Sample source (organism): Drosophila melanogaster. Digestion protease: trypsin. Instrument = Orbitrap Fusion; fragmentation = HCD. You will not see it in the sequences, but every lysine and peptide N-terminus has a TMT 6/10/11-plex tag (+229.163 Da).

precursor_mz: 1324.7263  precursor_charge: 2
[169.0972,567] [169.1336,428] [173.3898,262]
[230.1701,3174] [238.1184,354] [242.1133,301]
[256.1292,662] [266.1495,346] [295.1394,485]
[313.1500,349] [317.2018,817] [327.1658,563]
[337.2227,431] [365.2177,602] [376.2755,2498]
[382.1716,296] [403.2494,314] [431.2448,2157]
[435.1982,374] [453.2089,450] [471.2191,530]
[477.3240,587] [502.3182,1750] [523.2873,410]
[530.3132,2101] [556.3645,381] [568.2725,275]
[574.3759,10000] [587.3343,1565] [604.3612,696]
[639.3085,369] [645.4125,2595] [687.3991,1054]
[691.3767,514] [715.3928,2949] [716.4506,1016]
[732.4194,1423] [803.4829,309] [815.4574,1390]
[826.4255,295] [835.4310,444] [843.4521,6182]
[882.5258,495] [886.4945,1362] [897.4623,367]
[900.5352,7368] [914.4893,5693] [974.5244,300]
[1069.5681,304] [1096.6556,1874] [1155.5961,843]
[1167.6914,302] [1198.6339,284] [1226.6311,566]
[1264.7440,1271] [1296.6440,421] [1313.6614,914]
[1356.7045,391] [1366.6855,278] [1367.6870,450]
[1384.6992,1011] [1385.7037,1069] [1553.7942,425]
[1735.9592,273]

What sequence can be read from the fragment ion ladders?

The precursor appears at m/z 1324.7263 with charge 2+; its neutral mass is 2647.438 Da.

We read the y series from the C-terminus, starting from water plus a proton (19.018):
y1 376.2755: +357.2577 = K(+229.16)
y2 477.3240: +101.0485 = T
y3 574.3759: +97.0519 = P
y4 645.4125: +71.0366 = A
y5 716.4506: +71.0381 = A
y6 803.4829: +87.0323 = S
y7 900.5352: +97.0523 = P
y9 1096.6556: +196.1204 = a gap that fits P + V (order open)
y10 1167.6914: +71.0358 = A
y11 1264.7440: +97.0526 = P
The last y ion falls 1383.70 short of MH+, which corresponds to residues not identified by this step

b ladder, starting at 1.007 for a proton, read from the N-terminus:
b1 317.2018: +316.1945 = S with the terminal +229.16
b2 431.2448: +114.0430 = N
b3 530.3132: +99.0684 = V
b4 587.3343: +57.0211 = G
b5 715.3928: +128.0585 = Q
b6 843.4521: +128.0593 = Q
b7 914.4893: +71.0372 = A
b(n) 1155.5961: +241.1068 = residues not identified by this step
b(n) 1226.6311: +71.0350 = A
b(n) 1313.6614: +87.0303 = S
b(n) 1384.6992: +71.0378 = A

Together the steps give SNVGQQA[241.1068 Da]ASAPA[196.1204 Da]PSAAPTK, with each open stretch written as its mass.

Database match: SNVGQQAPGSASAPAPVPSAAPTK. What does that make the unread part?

241.1068: PGS, 241.106 by calculation
196.1204: PV, 196.121 by calculation
Peptide mass: 2647.434 Da (calculated).

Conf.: 0.99
Peaks accounted for: 169.0972: internal-AP; 230.1701: whole tag; 238.1184: internal-SAP-H2O; 242.1133: internal-PGS; 256.1292: internal-SAP; 266.1495: internal-PAP; 313.1500: internal-APGS; 317.2018: b1; 327.1658: internal-ASAP; 365.2177: internal-PAPV; 376.2755: y1; 403.2494: a2; 431.2448: b2; 471.2191: internal-PGSASA; 477.3240: y2; 502.3182: a3; 523.2873: internal-PVPSAA; 530.3132: b3; 556.3645: y3-H2O; 574.3759: y3; 587.3343: b4; 645.4125: y4; 687.3991: a5; 715.3928: b5; 716.4506: y5; 803.4829: y6; 815.4574: a6; 826.4255: b6-NH3; 843.4521: b6; 882.5258: y7-H2O; 886.4945: a7; 897.4623: b7-NH3; 900.5352: y7; 914.4893: b7; 1096.6556: y9; 1155.5961: b10; 1167.6914: y10; 1198.6339: a11; 1226.6311: b11; 1264.7440: y11; 1296.6440: b12-NH3; 1313.6614: b12; 1356.7045: a13; 1366.6855: b13-H2O; 1367.6870: b13-H2O M+1; 1384.6992: b13; 1385.7037: b13 M+1